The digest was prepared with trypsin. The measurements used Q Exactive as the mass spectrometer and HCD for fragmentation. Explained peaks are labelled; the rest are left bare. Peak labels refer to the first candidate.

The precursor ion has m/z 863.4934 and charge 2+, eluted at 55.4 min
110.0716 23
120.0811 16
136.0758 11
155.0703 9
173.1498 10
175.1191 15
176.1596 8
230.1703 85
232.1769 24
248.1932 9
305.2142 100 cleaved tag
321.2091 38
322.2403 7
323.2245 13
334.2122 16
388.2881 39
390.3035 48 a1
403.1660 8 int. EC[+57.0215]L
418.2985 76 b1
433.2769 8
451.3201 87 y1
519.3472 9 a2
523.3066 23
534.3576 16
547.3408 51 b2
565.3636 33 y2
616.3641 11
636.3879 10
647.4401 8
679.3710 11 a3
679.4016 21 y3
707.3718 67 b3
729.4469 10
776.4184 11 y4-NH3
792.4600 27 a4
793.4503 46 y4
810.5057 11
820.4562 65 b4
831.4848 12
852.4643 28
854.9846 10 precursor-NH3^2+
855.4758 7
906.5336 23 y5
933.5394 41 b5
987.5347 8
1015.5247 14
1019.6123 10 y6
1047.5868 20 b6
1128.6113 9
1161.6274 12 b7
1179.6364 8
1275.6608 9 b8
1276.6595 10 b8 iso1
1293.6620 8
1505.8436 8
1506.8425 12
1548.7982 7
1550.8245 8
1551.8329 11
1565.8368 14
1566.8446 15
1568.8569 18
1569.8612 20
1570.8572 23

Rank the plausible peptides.
1. [+304.2071]-LEC[+57.0215]LLNNNK[+304.2071]	0.99